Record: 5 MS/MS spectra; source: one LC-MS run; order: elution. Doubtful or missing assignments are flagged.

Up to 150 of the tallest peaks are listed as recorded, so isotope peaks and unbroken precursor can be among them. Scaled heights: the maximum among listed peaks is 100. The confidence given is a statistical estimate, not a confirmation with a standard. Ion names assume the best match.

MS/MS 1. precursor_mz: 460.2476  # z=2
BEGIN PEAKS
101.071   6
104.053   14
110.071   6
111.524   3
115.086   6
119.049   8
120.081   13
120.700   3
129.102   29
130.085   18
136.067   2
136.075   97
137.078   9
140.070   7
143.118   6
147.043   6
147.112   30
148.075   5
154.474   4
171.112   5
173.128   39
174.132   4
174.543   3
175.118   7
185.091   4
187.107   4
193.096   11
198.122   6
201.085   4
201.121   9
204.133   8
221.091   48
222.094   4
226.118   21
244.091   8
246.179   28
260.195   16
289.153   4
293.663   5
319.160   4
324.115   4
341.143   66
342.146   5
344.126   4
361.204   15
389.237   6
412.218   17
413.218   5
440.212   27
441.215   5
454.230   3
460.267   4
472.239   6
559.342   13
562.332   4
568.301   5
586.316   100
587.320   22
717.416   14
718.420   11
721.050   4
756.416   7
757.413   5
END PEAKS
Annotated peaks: 147.112 (y1 +K), 246.179 (y2 +V), 361.204 (y3 +D), 586.316 (y5 +PQ), 293.663 (y5++), 756.416 (y7 +GI), 221.091 (b2 +YG), 129.102 (y1-H2O), 130.085 (y1-NH3), 472.239 (y4-NH3), 568.301 (y5-H2O), 193.096 (a2), 143.118 (int(GI-CO)), 171.112 (int(GI)), 198.122 (int(PQ-CO)), 226.118 (int(PQ)), 244.091 (int(QD)), 341.143 (int(PQD)), 440.212 (int(PQDV)), 454.230 (int(IPQD)), 101.071 (imm Q), 136.075 (imm Y), 137.078 (imm Y 13C), 222.094 (b2 13C), 342.146 (int(PQD) 13C), 441.215 (int(PQDV) 13C), 587.320 (y5 13C), 757.413 (y7 13C)
Call: YGIPQDVK [0.90]
Modified residues: none
Elemental formula: C42H66N10O13
Calculated mass: 918.4811 Da
Error: -0.5 ppm
Bonds covered: 6 of 7
Residues the ladder does not order: P4-Q5

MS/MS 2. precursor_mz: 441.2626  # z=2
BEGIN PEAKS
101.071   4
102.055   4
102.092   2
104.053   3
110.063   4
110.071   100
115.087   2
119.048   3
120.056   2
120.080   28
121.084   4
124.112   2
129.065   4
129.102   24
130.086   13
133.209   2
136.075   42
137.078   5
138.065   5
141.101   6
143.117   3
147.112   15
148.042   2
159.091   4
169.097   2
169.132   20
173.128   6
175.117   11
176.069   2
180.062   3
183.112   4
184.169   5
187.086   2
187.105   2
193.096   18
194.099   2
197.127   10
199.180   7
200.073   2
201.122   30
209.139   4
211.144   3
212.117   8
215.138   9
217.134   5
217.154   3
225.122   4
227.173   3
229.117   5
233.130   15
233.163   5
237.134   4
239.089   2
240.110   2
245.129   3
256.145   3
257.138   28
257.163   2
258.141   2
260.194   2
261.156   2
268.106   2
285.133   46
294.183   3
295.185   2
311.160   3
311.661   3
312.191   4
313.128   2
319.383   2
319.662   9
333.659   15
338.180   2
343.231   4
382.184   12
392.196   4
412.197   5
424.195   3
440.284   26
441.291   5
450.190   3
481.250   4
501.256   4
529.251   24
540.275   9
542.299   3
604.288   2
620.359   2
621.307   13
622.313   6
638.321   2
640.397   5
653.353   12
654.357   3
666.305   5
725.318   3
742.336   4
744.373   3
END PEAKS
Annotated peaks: none
Call: not identified

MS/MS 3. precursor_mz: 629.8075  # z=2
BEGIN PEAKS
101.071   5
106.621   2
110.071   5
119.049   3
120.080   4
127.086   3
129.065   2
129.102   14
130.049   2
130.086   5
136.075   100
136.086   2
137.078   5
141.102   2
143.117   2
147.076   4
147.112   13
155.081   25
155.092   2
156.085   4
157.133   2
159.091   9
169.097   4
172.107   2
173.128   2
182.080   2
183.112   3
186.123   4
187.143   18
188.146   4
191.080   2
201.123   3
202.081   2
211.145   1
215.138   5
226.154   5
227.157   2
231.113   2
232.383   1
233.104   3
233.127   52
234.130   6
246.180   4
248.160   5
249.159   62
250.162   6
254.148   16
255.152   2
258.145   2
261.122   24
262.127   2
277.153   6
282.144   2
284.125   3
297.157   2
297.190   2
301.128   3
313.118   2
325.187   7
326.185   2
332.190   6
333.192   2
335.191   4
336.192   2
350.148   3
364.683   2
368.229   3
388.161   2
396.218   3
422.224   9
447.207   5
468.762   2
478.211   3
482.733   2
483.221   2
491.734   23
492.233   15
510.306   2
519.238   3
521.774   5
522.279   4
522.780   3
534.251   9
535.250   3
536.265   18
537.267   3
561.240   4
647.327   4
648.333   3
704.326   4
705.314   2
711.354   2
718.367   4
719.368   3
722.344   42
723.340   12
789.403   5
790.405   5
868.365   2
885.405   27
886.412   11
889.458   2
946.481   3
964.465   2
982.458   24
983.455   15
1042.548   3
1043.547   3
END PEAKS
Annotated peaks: none
Call: no confident match

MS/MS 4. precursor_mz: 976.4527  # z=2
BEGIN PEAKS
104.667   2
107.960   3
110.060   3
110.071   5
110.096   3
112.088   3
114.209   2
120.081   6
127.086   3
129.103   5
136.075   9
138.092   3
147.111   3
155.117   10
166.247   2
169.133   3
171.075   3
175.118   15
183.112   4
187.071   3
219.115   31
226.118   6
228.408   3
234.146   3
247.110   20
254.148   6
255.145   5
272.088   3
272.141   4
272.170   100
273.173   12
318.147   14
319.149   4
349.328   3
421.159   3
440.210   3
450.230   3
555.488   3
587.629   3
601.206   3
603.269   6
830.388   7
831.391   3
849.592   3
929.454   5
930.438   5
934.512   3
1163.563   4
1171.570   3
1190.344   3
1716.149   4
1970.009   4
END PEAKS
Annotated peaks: 175.118 (y1 +R), 272.170 (y2 +P), 603.269 (y5 +ESD), 830.388 (y7 +NI), 929.454 (y8 +V), 247.110 (b2 +M(+15.99)V), 318.147 (b3 +A), 255.145 (y2-NH3), 183.112 (b2-CH4SO), 254.148 (b3-CH4SO), 440.210 (b5-CH4SO), 219.115 (a2), 187.071 (int(GE)), 112.088 (imm R-NH3), 136.075 (imm Y), 273.173 (y2 13C), 319.149 (b3 13C), 831.391 (y7 13C)
Call: M(+15.99)VAGENYELVNIESDPR [0.90]
Modified residues: oxidation on M1
Elemental formula: C82H130N22O31S
Calculated mass: 1950.8993 Da
Error: -4.3 ppm
Bonds covered: 7 of 16
Residues the ladder does not order: M1-V2, G4-L9, N11-I12, E13-D15

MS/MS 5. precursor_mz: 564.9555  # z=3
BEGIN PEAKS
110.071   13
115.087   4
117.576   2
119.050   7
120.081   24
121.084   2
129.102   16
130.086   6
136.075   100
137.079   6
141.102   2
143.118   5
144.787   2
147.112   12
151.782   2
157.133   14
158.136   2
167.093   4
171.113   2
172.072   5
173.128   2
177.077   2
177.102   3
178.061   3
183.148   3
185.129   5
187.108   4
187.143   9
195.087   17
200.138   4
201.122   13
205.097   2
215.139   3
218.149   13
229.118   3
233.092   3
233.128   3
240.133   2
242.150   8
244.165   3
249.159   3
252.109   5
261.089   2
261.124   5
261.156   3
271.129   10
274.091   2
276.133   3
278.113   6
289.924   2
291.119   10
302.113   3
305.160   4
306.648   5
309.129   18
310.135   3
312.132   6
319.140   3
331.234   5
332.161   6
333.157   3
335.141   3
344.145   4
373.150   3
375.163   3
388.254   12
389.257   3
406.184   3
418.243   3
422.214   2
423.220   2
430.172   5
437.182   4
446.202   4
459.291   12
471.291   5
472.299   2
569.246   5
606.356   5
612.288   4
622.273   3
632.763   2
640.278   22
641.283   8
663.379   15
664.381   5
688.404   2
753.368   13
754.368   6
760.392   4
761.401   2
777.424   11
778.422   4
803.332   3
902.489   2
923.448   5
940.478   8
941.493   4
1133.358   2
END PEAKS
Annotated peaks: none
Call: no peptide assigned

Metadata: The enzyme used for digestion was trypsin. Note that the data were acquired on Q Exactive with HCD fragmentation.